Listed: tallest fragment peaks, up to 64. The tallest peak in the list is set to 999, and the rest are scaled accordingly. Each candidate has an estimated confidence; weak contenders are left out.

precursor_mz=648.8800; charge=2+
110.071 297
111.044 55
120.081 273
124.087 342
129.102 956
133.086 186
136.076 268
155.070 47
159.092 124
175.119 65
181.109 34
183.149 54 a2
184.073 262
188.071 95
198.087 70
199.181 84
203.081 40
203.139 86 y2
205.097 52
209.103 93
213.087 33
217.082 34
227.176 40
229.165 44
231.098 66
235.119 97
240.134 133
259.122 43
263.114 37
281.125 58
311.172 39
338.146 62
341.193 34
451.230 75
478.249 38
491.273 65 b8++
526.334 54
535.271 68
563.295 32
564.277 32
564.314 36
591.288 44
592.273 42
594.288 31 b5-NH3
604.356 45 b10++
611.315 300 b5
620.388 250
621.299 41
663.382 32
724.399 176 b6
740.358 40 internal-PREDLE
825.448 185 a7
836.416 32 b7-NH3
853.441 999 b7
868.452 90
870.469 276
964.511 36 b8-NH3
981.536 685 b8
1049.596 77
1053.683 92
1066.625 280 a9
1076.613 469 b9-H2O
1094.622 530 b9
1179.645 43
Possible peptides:
  LPREDLEKIIA, probability 0.99
Modifications: none
Theoretical neutral mass: 1295.7449 Da
Mass error: +0.4 ppm
Matched intensity: 43%
Cleavages seen: 6 of 10
Protein match: ATP-dependent DNA helicase Q1 (RECQL, P46063)
Residues: 537-547
Taxon: Homo sapiens
Measured neutral mass: 1295.745 Da
Residues whose order the peaks leave open: L1-D5

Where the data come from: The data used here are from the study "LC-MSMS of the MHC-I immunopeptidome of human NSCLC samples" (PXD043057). The sample was sourced from Homo sapiens. Experimental condition: material: lung tumor tissue; clinical group: non-small cell lung carcinoma; extract: MHC class I immunoprecipitation (W6/32), eluted peptides. Digestion: none; peptides measured without protease treatment. Tandem mass spectra were obtained on orbitrap.